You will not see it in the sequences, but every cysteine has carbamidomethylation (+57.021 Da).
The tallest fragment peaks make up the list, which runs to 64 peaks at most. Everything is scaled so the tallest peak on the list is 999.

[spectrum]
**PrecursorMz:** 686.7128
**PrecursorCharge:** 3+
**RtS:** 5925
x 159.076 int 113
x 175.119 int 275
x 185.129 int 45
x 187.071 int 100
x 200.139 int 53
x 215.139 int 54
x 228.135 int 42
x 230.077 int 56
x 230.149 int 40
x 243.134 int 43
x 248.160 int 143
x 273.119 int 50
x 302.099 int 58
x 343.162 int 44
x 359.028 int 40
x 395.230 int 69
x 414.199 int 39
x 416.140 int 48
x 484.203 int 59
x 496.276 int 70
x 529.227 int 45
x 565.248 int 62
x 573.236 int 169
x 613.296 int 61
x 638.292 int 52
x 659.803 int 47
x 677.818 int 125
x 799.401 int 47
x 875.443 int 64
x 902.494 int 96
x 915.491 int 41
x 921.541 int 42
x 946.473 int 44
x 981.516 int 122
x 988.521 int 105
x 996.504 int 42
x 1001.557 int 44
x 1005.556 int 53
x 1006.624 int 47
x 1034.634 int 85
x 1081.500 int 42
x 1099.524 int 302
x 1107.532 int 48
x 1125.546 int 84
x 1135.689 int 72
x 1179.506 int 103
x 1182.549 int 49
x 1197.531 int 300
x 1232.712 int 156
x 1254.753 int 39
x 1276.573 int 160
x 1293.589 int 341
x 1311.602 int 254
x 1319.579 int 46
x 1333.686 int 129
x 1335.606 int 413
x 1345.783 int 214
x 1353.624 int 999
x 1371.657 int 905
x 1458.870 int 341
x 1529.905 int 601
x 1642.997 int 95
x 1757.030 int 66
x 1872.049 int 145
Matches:
1. DADNLALLARPELGITFTK (prob. 0.99)
Chemical formula: C92H152N24O29; Theoretical neutral mass: 2057.1157 Da; Mass error: +0.4 ppm; Intensity explained: 29%; Backbone bonds with an ion: 11 of 18; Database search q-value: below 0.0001; Observed mass: 2057.117 Da
Peak labels:
mz,ion
248.160,y2
395.230,y3
496.276,y4
1005.556,y9
1232.712,y11
1345.783,y12
1458.870,y13
1529.905,y14
1642.997,y15
1757.030,y16
1872.049,y17
187.071,b2
302.099,b3
416.140,b4
529.227,b5
230.149,y2-H2O
988.521,y9-NH3
159.076,a2
343.162,DNL internal
414.199,ADNL internal

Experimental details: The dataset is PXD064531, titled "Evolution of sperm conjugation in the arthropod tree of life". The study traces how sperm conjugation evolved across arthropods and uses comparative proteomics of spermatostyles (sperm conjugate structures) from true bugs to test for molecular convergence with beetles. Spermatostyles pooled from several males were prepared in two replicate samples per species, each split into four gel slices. Sample conditions: organism: Cuerna striata; material: spermatostyles (pooled from several males); extract: SDS-PAGE gel slice, in-gel tryptic digest; fraction: gel slice 2. Digestion: trypsin. MS used: Orbitrap Fusion Lumos.